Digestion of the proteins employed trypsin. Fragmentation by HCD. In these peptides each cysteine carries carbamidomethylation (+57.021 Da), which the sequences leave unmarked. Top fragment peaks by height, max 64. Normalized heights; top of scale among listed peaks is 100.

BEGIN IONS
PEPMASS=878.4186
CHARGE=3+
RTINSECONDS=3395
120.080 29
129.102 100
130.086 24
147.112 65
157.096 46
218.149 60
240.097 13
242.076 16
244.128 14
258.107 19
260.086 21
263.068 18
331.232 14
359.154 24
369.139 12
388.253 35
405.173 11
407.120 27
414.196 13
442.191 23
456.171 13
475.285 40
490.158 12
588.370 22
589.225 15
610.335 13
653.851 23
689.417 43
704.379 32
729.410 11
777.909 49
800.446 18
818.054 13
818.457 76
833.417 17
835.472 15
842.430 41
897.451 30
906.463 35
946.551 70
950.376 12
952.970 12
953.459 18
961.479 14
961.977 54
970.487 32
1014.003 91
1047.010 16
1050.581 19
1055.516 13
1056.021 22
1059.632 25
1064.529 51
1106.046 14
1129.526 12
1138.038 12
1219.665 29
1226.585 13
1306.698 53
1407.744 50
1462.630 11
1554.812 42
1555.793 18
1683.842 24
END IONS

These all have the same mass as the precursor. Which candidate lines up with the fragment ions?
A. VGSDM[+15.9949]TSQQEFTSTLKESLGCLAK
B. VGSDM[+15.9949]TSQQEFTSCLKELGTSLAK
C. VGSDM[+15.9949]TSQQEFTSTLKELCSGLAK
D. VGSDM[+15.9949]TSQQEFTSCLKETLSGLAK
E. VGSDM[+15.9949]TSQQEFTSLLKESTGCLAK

Answer: D

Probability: 99%
Assignments: 120.080 [imm F], 129.102 [a(2)+], 130.086 [y(1)-NH3+], 147.112 [y(1)+], 157.096 [b(2)+], 218.149 [y(2)+], 240.097 [internal-QE-H2O], 242.076 [internal-GSD-H2O], 244.128 [b(3)+], 258.107 [internal-QE], 260.086 [internal-GSD], 263.068 [internal-DM[+15.9949]], 331.232 [y(3)+], 359.154 [b(4)+], 388.253 [y(4)+], 405.173 [internal-QEF], 407.120 [internal-GSDM[+15.9949]], 442.191 [b(5)-CH4SO+], 475.285 [y(5)+], 588.370 [y(6)+], 589.225 [b(6)-H2O+], 610.335 [y(11)++], 653.851 [y(12)++], 689.417 [y(7)+], 704.379 [y(13)++], 777.909 [y(14)++], 800.446 [y(8)-H2O+], 818.457 [y(8)+], 833.417 [y(15)-H2O++], 842.430 [y(15)++], 897.451 [y(16)-H2O++], 906.463 [y(16)++], 946.551 [y(9)+], 950.376 [b(9)+], 961.479 [y(17)-H2O++], 961.977 [y(17)-NH3++], 970.487 [y(17)++], 1014.003 [y(18)++], 1055.516 [y(19)-H2O++], 1056.021 [y(19)-NH3++], 1059.632 [y(10)+], 1064.529 [y(19)++], 1106.046 [y(20)-CH4SO++], 1129.526 [y(20)-NH3++], 1138.038 [y(20)++], 1219.665 [y(11)+], 1306.698 [y(12)+], 1407.744 [y(13)+], 1554.812 [y(14)+], 1683.842 [y(15)+]